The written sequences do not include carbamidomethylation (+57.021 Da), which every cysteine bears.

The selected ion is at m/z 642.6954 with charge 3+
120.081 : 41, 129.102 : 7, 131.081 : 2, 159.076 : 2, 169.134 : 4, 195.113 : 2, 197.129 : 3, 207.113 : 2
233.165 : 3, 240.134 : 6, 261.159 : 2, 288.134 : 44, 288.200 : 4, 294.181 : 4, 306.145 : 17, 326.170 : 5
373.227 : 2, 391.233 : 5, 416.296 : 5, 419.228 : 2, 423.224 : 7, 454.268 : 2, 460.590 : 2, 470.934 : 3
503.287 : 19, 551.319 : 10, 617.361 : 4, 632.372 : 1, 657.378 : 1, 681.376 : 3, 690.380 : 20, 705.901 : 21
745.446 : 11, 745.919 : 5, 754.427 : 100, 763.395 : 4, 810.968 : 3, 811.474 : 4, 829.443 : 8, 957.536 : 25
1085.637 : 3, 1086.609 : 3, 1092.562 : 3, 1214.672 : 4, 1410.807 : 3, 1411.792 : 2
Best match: ASFLPPVEKPDLSELRK [99%]
PTMs: none | Molecular formula: C88H144N22O26 | Precursor error: +1.1 ppm | Matched intensity: 78% | Bonds covered: 11 of 16 | Precursor neutral mass: 1925.064 Da
Marked peaks: {"120.081": "imm F", "129.102": "y1-H2O", "131.081": "a2", "159.076": "b2", "169.134": "int. PV-CO", "195.113": "int. PP", "197.129": "int. PV", "233.165": "int. FL-CO", "261.159": "int. FL", "288.134": "b3-H2O", "294.181": "int. PPV", "306.145": "b3", "326.170": "int. PVE", "373.227": "y6²⁺", "391.233": "a4", "416.296": "y3", "419.228": "b4", "423.224": "int. PPVE", "454.268": "int. PVEK", "551.319": "int. PPVEK", "632.372": "y5", "657.378": "y11²⁺", "705.901": "y12²⁺", "745.919": "y13-NH3²⁺", "754.427": "y13²⁺", "810.968": "y14²⁺", "811.474": "y14²⁺ 13C", "957.536": "y8", "1085.637": "y9", "1214.672": "y10", "1410.807": "y12"}

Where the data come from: Source species: Homo sapiens. For digestion, trypsin was used. Fragmentation | HCD.